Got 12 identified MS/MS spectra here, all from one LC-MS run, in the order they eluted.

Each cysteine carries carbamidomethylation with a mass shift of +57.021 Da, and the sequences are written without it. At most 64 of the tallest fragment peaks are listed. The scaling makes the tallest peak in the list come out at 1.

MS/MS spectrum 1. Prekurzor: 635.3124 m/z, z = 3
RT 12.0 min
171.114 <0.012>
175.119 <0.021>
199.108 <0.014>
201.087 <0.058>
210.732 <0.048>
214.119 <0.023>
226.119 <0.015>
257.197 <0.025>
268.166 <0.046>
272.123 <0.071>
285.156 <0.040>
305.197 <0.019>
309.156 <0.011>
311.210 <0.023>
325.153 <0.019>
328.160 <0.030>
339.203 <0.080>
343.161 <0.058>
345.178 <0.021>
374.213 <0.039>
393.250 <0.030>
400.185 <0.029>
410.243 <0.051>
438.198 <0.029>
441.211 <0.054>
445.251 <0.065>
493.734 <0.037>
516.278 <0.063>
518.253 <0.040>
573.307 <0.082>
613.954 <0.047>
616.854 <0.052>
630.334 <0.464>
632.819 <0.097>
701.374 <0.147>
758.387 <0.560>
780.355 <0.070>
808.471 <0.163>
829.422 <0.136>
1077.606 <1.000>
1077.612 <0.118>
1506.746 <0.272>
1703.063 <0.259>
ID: AASGTAASTSAAGAAGAGGAAAAGR
How sure: very likely, 90%
Precursor error: +0.5 ppm
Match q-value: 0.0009
Protein match: Mitochondrial carrier protein (CHLRE_06g286050v5, A0A2K3DPZ8)
Location: 207-231
Taxon: Chlamydomonas reinhardtii
Matched peaks: 175.119 -> y1 | 214.119 -> int(AAA) | 285.156 -> int(AAAA) | 374.213 -> y4 | 441.211 -> b6-H2O | 445.251 -> y5 | 573.307 -> y7 | 630.334 -> y8 | 701.374 -> y9 | 758.387 -> y10 | 829.422 -> y11
Probably mixed in: AEAAAPVAAAPATPHAEVKK, 3+, precursor 634.01. Ions: 201.087 -> b2 | 272.123 -> b3 | 343.161 -> b4 | 808.471 -> y7 | 1077.606 -> y10

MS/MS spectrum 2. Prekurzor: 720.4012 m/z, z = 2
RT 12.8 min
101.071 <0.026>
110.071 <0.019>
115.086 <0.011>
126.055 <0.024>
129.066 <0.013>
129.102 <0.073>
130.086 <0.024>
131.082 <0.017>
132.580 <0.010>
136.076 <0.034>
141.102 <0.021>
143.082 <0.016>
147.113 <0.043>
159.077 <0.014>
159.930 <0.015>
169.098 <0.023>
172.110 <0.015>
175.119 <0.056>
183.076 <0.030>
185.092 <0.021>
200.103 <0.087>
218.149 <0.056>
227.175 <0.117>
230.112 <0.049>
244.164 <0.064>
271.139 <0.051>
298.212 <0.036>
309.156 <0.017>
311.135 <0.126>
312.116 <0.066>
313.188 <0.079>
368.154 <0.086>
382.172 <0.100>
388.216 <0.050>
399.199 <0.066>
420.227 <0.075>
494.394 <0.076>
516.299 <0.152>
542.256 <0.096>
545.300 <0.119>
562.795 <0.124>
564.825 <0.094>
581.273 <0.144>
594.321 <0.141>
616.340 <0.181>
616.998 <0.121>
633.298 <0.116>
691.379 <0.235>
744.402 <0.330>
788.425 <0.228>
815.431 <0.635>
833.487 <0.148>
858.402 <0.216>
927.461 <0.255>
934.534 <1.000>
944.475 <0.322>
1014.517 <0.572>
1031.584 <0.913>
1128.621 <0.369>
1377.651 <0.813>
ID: ILAQAQAQAQAQAK
How sure: near certain, 99%
Precursor error: -1.0 ppm
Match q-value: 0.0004
Protein match: CW-type domain-containing protein (CHLRE_10g426335v5, A0A2K3D9J4)
Location: 41-54
Taxon: Chlamydomonas reinhardtii
Matched peaks: 101.071 -> imm. Q | 129.102 -> y1-H2O | 130.086 -> y1-NH3 | 147.113 -> y1 | 218.149 -> y2 | 227.175 -> b2 | 271.139 -> int(AQA) | 298.212 -> b3 | 313.188 -> int(LAQ) | 399.199 -> int(AQAQ) | 545.300 -> y5 | 616.340 -> y6 | 744.402 -> y7 | 815.431 -> y8 | 1014.517 -> y10

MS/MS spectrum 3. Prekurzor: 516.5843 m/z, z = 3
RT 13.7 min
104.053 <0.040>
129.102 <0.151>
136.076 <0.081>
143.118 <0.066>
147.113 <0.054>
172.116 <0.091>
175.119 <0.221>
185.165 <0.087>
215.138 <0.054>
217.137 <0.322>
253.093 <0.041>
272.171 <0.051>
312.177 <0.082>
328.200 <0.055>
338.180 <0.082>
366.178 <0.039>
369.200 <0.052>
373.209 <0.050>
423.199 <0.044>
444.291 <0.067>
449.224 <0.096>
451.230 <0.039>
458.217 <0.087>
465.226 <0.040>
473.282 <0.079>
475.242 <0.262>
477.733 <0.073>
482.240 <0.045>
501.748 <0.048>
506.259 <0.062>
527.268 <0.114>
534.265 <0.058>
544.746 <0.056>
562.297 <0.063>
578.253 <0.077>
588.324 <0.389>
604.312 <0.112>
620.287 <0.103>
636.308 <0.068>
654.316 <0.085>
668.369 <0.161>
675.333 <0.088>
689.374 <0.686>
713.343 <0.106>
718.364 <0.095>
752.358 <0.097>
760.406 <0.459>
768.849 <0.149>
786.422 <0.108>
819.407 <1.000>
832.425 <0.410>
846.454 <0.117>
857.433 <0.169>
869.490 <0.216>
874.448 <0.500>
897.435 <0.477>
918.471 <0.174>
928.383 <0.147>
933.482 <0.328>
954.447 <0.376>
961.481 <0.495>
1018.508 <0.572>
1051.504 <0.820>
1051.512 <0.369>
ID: AVDPNPGPSWSAGHR
How sure: near certain, 99%
Precursor error: +2.2 ppm
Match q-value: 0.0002
Protein match: Uncharacterized protein (CHLRE_09g394350v5, A0A2K3DDA3)
Location: 787-801
Taxon: Chlamydomonas reinhardtii
Matched peaks: 143.118 -> a2 | 175.119 -> y1 | 312.177 -> y2 | 366.178 -> int(PNPG) | 369.200 -> y3 | 449.224 -> y8²⁺ | 477.733 -> y9²⁺ | 527.268 -> y5 | 713.343 -> y6 | 897.435 -> y8 | 954.447 -> y9 | 1051.504 -> y10

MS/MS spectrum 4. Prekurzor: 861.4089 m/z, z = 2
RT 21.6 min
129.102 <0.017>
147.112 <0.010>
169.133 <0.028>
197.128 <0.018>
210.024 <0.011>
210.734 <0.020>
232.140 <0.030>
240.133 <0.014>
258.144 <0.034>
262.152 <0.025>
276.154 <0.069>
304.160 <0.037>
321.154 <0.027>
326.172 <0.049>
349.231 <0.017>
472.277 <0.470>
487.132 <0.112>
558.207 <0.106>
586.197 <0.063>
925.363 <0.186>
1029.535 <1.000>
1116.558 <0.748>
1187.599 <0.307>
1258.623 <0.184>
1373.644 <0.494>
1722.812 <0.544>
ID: GAGYDAASPSALQAAESR
How sure: very likely, 90%
Precursor error: +0.9 ppm
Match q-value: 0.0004
Protein match: CRM domain-containing protein (CHLRE_14g630301v5, A0A2K3CYN2)
Location: 523-540
Taxon: Chlamydomonas reinhardtii
Matched peaks: 262.152 -> y2 | 1029.535 -> y10 | 1116.558 -> y11 | 1187.599 -> y12 | 1258.623 -> y13 | 1373.644 -> y14

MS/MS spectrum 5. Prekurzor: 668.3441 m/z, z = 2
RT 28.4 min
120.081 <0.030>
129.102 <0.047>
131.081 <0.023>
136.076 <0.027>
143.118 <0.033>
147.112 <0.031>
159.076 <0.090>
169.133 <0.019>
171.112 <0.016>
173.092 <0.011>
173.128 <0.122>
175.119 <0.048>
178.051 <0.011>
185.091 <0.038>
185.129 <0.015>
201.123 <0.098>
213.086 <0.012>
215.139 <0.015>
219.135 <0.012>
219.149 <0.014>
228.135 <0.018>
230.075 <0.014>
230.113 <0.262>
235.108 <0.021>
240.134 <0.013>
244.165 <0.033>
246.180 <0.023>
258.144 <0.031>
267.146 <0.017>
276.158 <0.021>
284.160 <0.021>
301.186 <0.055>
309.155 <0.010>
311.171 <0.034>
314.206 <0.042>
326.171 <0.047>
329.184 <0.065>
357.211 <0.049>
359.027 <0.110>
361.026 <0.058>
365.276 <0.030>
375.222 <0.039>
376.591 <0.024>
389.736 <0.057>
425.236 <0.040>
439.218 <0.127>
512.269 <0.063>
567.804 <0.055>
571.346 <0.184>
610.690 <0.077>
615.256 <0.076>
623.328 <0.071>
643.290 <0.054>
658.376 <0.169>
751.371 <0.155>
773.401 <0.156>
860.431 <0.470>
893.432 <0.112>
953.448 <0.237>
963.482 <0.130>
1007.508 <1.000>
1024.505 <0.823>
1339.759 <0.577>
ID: SAAVFSDSPVEVK
How sure: near certain, 99%
Precursor error: +1.4 ppm
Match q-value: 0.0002
Protein match: Uncharacterized protein (CHLRE_13g565650v5, A8HRQ4)
Location: 256-268
Taxon: Chlamydomonas reinhardtii
Matched peaks: 120.081 -> imm. F | 129.102 -> y1-H2O | 131.081 -> a2 | 143.118 -> int(AV-CO) | 147.112 -> y1 | 159.076 -> b2 | 171.112 -> int(AV) | 185.091 -> int(SP) | 230.113 -> b3 | 235.108 -> int(FS) | 246.180 -> y2 | 284.160 -> int(SPV) | 301.186 -> a4 | 311.171 -> b4-H2O | 326.171 -> int(PVE) | 329.184 -> b4 | 357.211 -> y3-H2O | 375.222 -> y3 | 425.236 -> int(PVEV) | 571.346 -> y5 | 658.376 -> y6 | 773.401 -> y7 | 860.431 -> y8 | 1007.508 -> y9

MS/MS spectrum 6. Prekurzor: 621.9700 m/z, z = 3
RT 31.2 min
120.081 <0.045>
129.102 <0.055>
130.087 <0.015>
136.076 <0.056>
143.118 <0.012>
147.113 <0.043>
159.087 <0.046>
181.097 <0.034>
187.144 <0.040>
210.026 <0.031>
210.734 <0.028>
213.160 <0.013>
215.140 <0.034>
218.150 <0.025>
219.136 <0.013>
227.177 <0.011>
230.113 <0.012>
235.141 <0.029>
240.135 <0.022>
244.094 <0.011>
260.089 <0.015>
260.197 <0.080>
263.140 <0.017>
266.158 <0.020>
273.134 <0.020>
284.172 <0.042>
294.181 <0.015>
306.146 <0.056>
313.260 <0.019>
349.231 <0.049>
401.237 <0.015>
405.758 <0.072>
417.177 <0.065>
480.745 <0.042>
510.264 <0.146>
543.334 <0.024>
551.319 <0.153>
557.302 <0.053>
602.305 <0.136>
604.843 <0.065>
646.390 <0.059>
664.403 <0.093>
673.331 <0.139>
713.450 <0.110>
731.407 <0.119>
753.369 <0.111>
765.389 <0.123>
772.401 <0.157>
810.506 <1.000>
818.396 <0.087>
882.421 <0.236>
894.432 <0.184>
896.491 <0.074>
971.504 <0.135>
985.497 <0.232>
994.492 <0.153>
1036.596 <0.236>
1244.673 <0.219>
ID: IIM(ox)EADGFAQVYPEHK
How sure: very likely, 90%
Precursor error: +0.5 ppm
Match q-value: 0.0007
Matched peaks: 120.081 -> imm. F | 129.102 -> y1-H2O | 130.087 -> y1-NH3 | 136.076 -> imm. Y | 147.113 -> y1 | 227.177 -> b2 | 284.172 -> y2 | 510.264 -> y4 | 673.331 -> y5 | 772.401 -> y6 | 971.504 -> y8

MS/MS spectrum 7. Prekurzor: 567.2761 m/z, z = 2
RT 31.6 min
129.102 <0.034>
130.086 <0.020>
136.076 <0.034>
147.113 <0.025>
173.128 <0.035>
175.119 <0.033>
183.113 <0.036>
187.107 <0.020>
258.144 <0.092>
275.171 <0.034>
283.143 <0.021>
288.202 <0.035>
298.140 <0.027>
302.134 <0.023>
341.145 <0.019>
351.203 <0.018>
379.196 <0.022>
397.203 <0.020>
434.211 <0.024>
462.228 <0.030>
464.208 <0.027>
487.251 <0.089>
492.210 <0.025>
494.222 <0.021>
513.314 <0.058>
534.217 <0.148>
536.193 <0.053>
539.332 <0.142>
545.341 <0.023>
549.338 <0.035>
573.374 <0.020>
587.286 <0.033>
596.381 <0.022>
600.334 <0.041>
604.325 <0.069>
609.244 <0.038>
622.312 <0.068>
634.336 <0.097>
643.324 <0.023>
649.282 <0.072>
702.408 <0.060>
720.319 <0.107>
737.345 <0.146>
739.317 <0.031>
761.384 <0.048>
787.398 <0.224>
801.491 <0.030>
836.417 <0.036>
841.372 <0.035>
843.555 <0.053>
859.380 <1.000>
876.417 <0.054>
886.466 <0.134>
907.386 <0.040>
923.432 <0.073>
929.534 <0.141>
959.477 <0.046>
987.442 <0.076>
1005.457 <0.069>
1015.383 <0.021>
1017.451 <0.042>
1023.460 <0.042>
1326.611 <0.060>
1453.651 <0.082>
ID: EKDEKGGDAGK
How sure: very likely, 90%
Precursor error: +1.4 ppm
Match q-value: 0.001
Protein match: CCHC-type domain-containing protein (CHLRE_12g529200v5, A8J585)
Location: 85-95
Taxon: Chlamydomonas reinhardtii
Matched peaks: 129.102 -> y1-H2O | 130.086 -> y1-NH3 | 147.113 -> y1 | 187.107 -> y2-NH3 | 258.144 -> b2 | 275.171 -> y3 | 494.222 -> b10²⁺ | 761.384 -> y8 | 841.372 -> b8-H2O | 859.380 -> b8 | 876.417 -> y9 | 987.442 -> b10

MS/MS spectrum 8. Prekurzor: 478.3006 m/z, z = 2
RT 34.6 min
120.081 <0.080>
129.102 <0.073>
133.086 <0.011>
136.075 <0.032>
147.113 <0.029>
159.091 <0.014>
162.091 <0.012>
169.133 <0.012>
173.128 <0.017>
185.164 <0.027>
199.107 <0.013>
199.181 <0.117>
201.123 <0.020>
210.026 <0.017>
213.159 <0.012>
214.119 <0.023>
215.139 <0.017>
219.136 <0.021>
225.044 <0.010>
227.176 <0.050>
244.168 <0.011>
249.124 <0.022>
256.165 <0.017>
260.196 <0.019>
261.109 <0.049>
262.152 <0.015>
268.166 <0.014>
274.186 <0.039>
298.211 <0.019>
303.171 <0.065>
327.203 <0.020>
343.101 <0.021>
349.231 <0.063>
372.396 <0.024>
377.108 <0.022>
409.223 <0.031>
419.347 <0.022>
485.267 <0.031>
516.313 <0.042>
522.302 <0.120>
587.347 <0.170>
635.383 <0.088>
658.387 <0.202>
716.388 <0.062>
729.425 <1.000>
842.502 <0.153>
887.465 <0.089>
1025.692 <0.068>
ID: LLAAALEVR
How sure: near certain, 99%
Precursor error: +0.5 ppm
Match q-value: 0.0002
Protein match: RNB domain-containing protein (CHLRE_03g208100v5, A0A2K3DYW2)
Location: 857-865
Taxon: Chlamydomonas reinhardtii
Matched peaks: 199.181 -> a2 | 214.119 -> int(AAA) | 227.176 -> b2 | 256.165 -> int(LAA) | 274.186 -> y2 | 298.211 -> b3 | 327.203 -> int(LAAA) | 516.313 -> y4 | 587.347 -> y5 | 658.387 -> y6 | 729.425 -> y7 | 842.502 -> y8

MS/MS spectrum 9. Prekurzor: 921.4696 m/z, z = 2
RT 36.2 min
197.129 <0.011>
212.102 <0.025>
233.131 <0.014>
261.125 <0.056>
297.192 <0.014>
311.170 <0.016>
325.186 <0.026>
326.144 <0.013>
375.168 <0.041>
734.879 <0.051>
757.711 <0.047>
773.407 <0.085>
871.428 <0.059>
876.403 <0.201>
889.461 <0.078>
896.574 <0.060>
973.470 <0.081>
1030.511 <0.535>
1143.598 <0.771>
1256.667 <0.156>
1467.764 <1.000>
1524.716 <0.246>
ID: M(ox)LNPNIIGAEHYNIAR
How sure: very likely, 90%
Precursor error: -0.4 ppm
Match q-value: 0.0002
Protein match: ATP synthase subunit beta, mitochondrial (ATP2, P38482)
Location: 386-401
Taxon: Chlamydomonas reinhardtii
Matched peaks: 197.129 -> b2-CH4SO | 212.102 -> int(NP) | 233.131 -> a2 | 261.125 -> b2 | 311.170 -> b3-CH4SO | 325.186 -> int(LNP) | 326.144 -> int(NPN) | 375.168 -> b3 | 773.407 -> y6 | 889.461 -> parent-CH4SO²⁺ | 973.470 -> y8 | 1030.511 -> y9 | 1143.598 -> y10 | 1256.667 -> y11 | 1467.764 -> y13

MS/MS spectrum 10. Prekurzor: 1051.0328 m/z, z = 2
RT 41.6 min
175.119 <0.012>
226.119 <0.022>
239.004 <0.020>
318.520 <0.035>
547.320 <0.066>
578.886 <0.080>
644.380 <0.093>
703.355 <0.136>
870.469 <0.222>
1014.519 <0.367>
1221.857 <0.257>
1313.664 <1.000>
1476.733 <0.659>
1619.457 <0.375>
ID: GTPAGAGLYGLEGSPEPTATVR
How sure: very likely, 90%
Precursor error: +1.1 ppm
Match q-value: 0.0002
Protein match: Eukaryotic translation initiation factor 2A (CHLRE_08g375900v5, A0A2K3DHP9)
Location: 190-211
Taxon: Chlamydomonas reinhardtii
Matched peaks: 175.119 -> y1 | 226.119 -> int(PAG) | 547.320 -> y5 | 644.380 -> y6 | 870.469 -> y8 | 1014.519 -> y10 | 1313.664 -> y13 | 1476.733 -> y14

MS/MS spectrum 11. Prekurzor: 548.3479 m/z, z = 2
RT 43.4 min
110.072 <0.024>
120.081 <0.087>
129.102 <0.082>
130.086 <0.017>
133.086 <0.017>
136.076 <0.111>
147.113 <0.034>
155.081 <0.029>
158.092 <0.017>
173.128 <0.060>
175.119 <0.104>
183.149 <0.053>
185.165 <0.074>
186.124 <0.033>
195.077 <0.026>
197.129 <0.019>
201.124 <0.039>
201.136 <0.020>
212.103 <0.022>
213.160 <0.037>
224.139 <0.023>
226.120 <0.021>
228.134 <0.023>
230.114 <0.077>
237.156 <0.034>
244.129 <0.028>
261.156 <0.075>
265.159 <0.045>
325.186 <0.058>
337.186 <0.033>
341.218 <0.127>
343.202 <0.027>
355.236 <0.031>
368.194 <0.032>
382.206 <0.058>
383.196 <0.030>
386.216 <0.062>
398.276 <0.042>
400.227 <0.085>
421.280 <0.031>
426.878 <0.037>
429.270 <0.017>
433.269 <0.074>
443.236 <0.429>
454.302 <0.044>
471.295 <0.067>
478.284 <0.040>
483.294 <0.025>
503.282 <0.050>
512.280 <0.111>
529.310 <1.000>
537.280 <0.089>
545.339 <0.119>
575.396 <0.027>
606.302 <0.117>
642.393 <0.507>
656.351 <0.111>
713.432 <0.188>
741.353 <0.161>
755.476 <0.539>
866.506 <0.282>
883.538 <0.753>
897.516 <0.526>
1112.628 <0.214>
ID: LVQLLPASVR
How sure: near certain, 99%
Precursor error: +0.1 ppm
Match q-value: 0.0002
Protein match: AAA+ ATPase domain-containing protein (CHLRE_16g676850v5, A0A2K3CVB9)
Location: 122-131
Taxon: Chlamydomonas reinhardtii
Matched peaks: 158.092 -> y1-NH3 | 175.119 -> y1 | 185.165 -> a2 | 213.160 -> b2 | 228.134 -> int(VQ) | 265.159 -> y5²⁺ | 341.218 -> b3 | 355.236 -> int(QLL) | 433.269 -> y8-H2O²⁺ | 454.302 -> b4 | 483.294 -> y9-NH3²⁺ | 512.280 -> y5-NH3 | 529.310 -> y5 | 642.393 -> y6 | 755.476 -> y7 | 866.506 -> y8-NH3 | 883.538 -> y8

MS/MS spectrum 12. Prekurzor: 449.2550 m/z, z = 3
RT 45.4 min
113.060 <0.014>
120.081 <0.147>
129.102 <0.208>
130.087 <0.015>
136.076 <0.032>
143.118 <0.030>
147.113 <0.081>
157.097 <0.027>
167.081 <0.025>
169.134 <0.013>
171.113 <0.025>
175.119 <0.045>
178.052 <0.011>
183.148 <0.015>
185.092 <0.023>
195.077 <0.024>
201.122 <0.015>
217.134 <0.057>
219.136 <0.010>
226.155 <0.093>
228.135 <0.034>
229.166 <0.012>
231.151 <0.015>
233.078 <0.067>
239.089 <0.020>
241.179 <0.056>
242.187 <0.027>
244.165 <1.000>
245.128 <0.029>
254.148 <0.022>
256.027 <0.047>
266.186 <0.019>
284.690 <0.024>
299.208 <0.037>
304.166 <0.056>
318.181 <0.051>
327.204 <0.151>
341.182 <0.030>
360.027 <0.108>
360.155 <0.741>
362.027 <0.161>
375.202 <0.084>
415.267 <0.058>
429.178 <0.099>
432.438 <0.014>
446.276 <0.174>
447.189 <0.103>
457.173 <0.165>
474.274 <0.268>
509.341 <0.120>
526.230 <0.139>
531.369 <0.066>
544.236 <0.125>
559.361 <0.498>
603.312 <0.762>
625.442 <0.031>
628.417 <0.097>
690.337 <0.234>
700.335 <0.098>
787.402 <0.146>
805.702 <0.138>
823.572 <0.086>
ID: LKAVFPSPFDPK
How sure: near certain, 99%
Precursor error: -0.7 ppm
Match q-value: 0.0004
Matched peaks: 120.081 -> imm. F | 129.102 -> y1-H2O | 130.087 -> y1-NH3 | 143.118 -> int(AV-CO) | 147.113 -> y1 | 157.097 -> int(PS-CO) | 167.081 -> int(PS-H2O) | 171.113 -> int(AV) | 185.092 -> int(PS) | 217.134 -> int(FP-CO) | 226.155 -> y2-H2O | 242.187 -> b2 | 244.165 -> y2 | 245.128 -> int(FP) | 299.208 -> int(KAV) | 318.181 -> int(AVF) | 341.182 -> y3-H2O | 360.155 -> int(PFD) | 446.276 -> int(KAVF) | 447.189 -> int(SPFD) | 531.369 -> a5 | 544.236 -> int(PSPFD) | 559.361 -> b5 | 603.312 -> y5 | 690.337 -> y6 | 787.402 -> y7

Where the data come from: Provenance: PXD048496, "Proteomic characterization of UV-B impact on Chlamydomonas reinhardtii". The biological source of the sample is Chlamydomonas reinhardtii. The study examines how UV-B exposure changes the proteome of the green alga Chlamydomonas reinhardtii, with attention to photoprotection and light-harvesting complex proteins. Cells were exposed to UV-B or kept under a UV-B-blocking filter, both under dim white light, for 16 h, in three biological replicates each. Protein cleavage by trypsin. Which instrument? Q Exactive HF.